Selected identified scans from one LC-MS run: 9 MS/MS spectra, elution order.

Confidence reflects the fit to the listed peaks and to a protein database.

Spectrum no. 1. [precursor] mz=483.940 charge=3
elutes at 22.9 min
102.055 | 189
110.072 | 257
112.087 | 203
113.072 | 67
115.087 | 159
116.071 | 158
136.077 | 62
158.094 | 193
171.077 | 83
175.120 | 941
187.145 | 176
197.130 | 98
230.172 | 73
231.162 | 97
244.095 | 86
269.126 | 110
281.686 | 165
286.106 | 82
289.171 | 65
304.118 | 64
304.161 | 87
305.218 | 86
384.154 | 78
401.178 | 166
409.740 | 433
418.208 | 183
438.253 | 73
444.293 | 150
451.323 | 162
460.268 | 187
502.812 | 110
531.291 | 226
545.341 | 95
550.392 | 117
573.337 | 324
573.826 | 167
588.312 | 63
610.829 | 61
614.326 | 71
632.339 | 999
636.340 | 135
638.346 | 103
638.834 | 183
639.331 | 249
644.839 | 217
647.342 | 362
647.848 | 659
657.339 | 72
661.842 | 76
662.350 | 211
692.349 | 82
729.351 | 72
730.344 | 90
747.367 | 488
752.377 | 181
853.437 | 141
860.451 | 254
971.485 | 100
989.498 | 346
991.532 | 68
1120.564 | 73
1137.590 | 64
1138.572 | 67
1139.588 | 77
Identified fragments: 175.120 y1 +R | 304.161 y2 +E | 418.208 y3 +N | 531.291 y4 +L | 632.339 y5 +T | 747.367 y6 +D | 860.451 y7 +I | 989.498 y8 +E | 231.162 b1++ +(tmtpro)-R | 409.740 b4++ +EID | 460.268 b5++ +T | 573.826 b7++ +LN | 638.346 b8++ +E | 158.094 y1-NH3 | 401.178 y3-NH3 | 614.326 y5-H2O | 729.351 y6-H2O | 730.344 y6-NH3 | 971.485 y8-H2O | 573.337 b2-NH3 | 244.095 NE internal | 102.055 immonium E | 112.087 immonium R-NH3 | 305.218 tag ion
Hits:
1. (tmtpro)-REIDTLNER [0.99]

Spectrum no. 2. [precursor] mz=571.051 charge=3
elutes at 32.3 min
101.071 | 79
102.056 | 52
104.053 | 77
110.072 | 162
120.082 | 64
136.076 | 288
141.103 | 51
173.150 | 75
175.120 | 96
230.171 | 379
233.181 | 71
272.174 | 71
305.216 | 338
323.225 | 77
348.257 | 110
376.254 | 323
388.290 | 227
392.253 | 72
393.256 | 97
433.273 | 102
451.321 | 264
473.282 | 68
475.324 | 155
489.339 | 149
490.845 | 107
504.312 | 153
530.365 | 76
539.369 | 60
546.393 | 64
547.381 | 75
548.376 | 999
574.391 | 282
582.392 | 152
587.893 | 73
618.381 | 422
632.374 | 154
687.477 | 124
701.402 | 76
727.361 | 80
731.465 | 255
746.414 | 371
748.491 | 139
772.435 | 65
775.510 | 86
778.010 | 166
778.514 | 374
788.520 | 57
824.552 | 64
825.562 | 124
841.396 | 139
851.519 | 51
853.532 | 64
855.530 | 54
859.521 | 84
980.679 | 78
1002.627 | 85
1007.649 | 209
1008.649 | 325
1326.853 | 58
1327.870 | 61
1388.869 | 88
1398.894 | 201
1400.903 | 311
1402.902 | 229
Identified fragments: 451.321 y1 +K(tmtpro) | 548.376 y2 +P | 980.679 y3 +K(tmtpro) | 490.845 y3++ | 547.381 y4++ +L | 376.254 b1 +(tmtpro)-A | 489.339 b2 +L | 618.381 b3 +E | 731.465 b4 +L | 582.392 b5++ +K(tmtpro) | 530.365 y2-H2O | 348.257 a1 | 788.520 LELK(tmtpro) internal | 102.056 immonium E | 305.216 tag ion
Hits:
1. (tmtpro)-ALELK(tmtpro)PK(tmtpro) [0.99]

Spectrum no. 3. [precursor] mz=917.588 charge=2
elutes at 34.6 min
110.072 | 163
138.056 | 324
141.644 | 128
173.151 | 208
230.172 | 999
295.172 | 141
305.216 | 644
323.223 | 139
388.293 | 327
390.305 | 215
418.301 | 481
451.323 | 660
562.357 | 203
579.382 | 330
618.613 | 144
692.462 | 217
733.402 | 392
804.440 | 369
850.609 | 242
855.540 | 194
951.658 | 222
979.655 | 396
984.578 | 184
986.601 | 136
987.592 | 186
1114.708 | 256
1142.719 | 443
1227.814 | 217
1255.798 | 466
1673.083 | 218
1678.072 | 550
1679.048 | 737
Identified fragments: 451.323 y1 +K(tmtpro) | 579.382 y2 +Q | 692.462 y3 +I | 855.540 y4 +Y | 984.578 y5 +E | 418.301 b1 +(tmtpro)-I | 850.609 b2 +K(tmtpro) | 979.655 b3 +E | 1142.719 b4 +Y | 1255.798 b5 +I | 562.357 y2-NH3 | 390.305 a1 | 951.658 a3 | 1227.814 a5 | 305.216 tag ion
Hits:
1. (tmtpro)-IK(tmtpro)EYIQK(tmtpro) [0.99]

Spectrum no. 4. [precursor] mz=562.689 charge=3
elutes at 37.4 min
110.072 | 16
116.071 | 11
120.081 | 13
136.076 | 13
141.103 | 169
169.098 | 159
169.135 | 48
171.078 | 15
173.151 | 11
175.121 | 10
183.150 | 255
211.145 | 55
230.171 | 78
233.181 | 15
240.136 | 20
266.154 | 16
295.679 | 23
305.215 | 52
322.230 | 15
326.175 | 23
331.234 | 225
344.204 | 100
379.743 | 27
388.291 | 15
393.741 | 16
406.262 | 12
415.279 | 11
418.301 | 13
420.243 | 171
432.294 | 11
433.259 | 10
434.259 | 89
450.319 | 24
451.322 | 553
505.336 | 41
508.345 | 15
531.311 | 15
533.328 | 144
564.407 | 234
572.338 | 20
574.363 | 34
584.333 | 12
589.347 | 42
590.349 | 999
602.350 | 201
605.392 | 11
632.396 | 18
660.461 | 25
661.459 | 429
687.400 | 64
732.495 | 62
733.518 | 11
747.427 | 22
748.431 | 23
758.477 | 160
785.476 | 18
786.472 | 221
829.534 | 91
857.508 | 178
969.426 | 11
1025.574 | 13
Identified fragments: 451.322 y1 +K(tmtpro) | 564.407 y2 +I | 661.459 y3 +P | 331.234 y3++ | 732.495 y4 +A | 415.279 y5++ +P | 420.243 b1 +(tmtpro)-D | 533.328 b2 +L | 590.349 b3 +G | 687.400 b4 +P | 786.472 b5 +V | 857.508 b6 +A | 572.338 b3-H2O | 505.336 a2 | 758.477 a5 | 141.103 AP-CO internal | 169.098 AP internal | 183.150 PI-CO internal | 211.145 PI internal | 240.136 APA internal | 305.215 tag ion
Hits:
1. (tmtpro)-DLGPVAPAPIK(tmtpro) [0.99]

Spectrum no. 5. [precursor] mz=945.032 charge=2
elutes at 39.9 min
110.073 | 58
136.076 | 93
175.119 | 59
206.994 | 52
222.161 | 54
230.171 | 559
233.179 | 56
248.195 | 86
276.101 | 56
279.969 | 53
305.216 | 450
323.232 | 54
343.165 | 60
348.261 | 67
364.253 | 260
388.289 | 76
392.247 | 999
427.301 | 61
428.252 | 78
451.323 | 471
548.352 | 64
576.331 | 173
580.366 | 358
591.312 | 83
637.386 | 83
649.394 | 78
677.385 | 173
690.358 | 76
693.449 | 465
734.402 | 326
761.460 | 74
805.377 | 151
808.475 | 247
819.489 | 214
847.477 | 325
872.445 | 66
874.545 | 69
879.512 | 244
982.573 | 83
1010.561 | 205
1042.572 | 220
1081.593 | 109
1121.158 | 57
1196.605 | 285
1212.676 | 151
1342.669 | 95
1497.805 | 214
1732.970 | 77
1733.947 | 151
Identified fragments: 451.323 y1 +K(tmtpro) | 580.366 y2 +E | 693.449 y3 +L | 808.475 y4 +D | 1042.572 y6 +PH | 847.477 b5 | 1081.593 b7 +PH | 1196.605 b8 +D | 819.489 a5 | 110.073 immonium H | 305.216 tag ion
Hits:
1. (tmtpro)-TVNLDPHDLEK(tmtpro) [0.85]

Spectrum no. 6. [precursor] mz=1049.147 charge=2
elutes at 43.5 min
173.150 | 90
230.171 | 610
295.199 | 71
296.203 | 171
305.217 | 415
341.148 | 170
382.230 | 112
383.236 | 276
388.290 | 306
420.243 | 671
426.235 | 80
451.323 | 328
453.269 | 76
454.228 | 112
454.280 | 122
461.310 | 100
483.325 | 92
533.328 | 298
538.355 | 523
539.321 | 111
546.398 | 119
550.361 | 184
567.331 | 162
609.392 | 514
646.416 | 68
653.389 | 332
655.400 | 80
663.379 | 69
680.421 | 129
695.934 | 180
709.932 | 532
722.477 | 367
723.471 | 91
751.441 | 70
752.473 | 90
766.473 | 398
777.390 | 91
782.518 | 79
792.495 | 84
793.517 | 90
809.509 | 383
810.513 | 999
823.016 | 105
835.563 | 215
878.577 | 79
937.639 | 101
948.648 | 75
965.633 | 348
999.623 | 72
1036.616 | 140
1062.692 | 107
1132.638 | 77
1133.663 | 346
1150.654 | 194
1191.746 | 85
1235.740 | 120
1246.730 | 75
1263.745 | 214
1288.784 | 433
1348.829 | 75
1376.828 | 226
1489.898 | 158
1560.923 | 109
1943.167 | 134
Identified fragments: 451.323 y1 +K(tmtpro) | 538.355 y2 +S | 609.392 y3 +A | 722.477 y4 +L | 835.563 y5 +L | 305.217 tag ion
Hits:
1. (tmtpro)-RTLIEPFTLLASK(tmtpro) [0.90]

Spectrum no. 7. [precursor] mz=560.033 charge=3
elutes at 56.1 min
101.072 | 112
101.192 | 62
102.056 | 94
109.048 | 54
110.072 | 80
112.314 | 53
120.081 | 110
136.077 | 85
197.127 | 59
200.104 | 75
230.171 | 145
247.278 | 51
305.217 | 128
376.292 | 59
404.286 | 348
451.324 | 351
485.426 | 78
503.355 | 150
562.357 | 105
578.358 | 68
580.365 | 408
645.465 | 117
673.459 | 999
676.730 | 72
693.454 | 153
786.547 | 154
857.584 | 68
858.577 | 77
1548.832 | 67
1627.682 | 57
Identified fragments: 451.324 y1 +K(tmtpro) | 580.365 y2 +E | 693.454 y3 +L | 404.286 b1 +(tmtpro)-V | 503.355 b2 +V | 673.459 b4 +GL | 786.547 b5 +L | 857.584 b6 +A | 562.357 y2-H2O | 376.292 a1 | 645.465 a4 | 200.104 AQ internal | 101.072 immonium Q | 102.056 immonium E | 305.217 tag ion
Hits:
1. (tmtpro)-VVGLLAQLEK(tmtpro) [0.99]

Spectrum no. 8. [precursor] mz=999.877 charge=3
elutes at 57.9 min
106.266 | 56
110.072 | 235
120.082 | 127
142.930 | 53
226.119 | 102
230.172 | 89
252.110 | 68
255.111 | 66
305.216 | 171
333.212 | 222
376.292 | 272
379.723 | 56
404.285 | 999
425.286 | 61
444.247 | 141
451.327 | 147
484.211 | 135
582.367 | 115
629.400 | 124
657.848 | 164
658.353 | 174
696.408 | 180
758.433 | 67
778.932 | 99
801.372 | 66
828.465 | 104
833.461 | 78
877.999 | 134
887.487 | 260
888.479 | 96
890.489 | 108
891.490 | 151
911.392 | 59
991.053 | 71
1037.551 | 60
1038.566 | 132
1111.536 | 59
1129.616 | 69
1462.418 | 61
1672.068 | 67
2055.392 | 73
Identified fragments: 451.327 y1 +K(tmtpro) | 582.367 y2 +M | 696.408 y3 +N | 833.461 y4 +H | 890.489 y5 +G | 1037.551 y6 +F | 877.999 y13++ | 404.285 b1 +(tmtpro)-V | 629.400 b3 +PQ | 758.433 b4 +E | 887.487 b5 +E | 1129.616 b7 +LE | 376.292 a1 | 226.119 PQ internal | 252.110 HN internal | 110.072 immonium H | 120.082 immonium F | 305.216 tag ion
Hits:
1. (tmtpro)-VPQEELENASLVFTVFGHNMK(tmtpro) [0.99]

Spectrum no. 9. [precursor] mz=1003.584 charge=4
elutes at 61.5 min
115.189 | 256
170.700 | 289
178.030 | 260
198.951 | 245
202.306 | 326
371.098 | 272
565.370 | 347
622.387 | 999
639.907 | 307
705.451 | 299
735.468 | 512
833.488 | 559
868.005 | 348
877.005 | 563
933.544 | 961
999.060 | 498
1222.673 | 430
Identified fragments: 565.370 y2 +NK(tmtpro) | 622.387 y3 +G | 735.468 y4 +L | 833.488 b9++ | 877.005 b10++ +S | 933.544 b11++ +L | 999.060 b12++ +M | 1222.673 y20-NH3++ | 868.005 b10-H2O++
Hits:
1. (tmtpro)-LLESK(tmtpro)EELDSLMTDETIANVPILILGNK(tmtpro) [0.90]

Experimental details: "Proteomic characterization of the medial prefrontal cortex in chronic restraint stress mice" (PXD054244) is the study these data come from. Sample species: Mus musculus. Conditions of this sample: material: medial prefrontal cortex. Proteins were digested with trypsin. MS instrument: Orbitrap Fusion Lumos.